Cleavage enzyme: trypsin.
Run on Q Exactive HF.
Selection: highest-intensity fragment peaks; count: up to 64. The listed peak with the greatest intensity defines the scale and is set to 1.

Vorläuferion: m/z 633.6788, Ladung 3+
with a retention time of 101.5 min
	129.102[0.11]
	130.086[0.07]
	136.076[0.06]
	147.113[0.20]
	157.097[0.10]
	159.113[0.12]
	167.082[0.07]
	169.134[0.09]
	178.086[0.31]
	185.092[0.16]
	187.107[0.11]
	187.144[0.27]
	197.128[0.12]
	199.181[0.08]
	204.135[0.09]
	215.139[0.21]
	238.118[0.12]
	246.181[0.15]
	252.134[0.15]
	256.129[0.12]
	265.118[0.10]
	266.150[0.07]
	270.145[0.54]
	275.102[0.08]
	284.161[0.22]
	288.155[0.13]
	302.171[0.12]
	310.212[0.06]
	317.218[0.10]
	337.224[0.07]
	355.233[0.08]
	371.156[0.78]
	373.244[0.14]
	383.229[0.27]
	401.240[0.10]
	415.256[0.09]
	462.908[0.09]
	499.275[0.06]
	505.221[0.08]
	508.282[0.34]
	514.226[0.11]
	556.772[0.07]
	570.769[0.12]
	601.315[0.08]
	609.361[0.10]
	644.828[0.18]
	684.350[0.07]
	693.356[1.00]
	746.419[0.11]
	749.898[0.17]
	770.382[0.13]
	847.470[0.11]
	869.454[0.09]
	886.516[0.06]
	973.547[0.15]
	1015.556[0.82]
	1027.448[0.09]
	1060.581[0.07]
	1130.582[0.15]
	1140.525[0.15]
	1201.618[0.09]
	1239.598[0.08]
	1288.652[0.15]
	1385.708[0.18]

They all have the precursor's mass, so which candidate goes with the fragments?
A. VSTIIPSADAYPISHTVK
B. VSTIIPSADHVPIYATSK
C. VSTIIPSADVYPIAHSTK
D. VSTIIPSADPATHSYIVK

D; VSTIIPSADPATHSYIVK.

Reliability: 0.99
Annotated peaks:
y1 147.113
y2 246.181
y5 609.361
y6 746.419
y7 847.470
y9 1015.556
y9(2+) 508.282
y10 1130.582
y11 1201.618
y11(2+) 601.315
y12 1288.652
y12(2+) 644.828
y13 1385.708
y13(2+) 693.356
y14(2+) 749.898
b2 187.107
b3 288.155
b4 401.240
y1-H2O 129.102
y1-NH3 130.086
y9-H2O(2+) 499.275
y13-H2O(2+) 684.350
b3-H2O 270.145
b4-H2O 383.229
a2 159.113
a4 373.244
internal-PS-CO 157.097
internal-PS-H2O 167.082
internal-PS 185.092
internal-TI-CO 187.144
internal-TI-H2O 197.128
internal-TI 215.139
internal-PSA-H2O 238.118
internal-PSA 256.129
internal-STI-H2O 284.161
internal-STI 302.171
internal-PSAD 371.156
internal-STII 415.256
immonium Y 136.076